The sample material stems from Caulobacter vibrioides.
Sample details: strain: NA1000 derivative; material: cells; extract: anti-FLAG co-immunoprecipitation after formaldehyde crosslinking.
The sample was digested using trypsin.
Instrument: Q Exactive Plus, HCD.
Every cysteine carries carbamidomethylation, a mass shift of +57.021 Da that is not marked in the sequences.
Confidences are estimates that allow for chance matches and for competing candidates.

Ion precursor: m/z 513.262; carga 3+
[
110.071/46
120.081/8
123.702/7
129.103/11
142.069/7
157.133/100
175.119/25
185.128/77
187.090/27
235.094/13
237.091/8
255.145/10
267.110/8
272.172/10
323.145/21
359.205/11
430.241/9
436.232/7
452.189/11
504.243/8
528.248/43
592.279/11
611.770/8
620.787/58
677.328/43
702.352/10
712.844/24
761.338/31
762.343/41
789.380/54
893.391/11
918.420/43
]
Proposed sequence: IAIGGAHESSGQASPR
Chance of being right: 99%
Alternative assignments: none
PTMs: none; Chemical formula: C63H104N22O23; Theoretical neutral mass: 1536.7645 Da; Matched intensity: 75%; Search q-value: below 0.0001; Protein: PhoH-like protein (phoH, A0A0H3C556); Residues: 80-95; Organism: Caulobacter vibrioides; Measured neutral mass: 1536.764 Da
What each peak is: y1 (175.119) | y2 (272.172) | y3 (359.205) | y4 (430.241) | y7 (702.352) | y8 (789.380) | y9 (918.420) | y10++ (528.248) | y12++ (592.279) | y13++ (620.787) | y14++ (677.328) | y15++ (712.844) | b2 (185.128) | y2-NH3 (255.145) | a2 (157.133) | int(HE) (267.110) | int(GGAH) (323.145) | immonium H (110.071)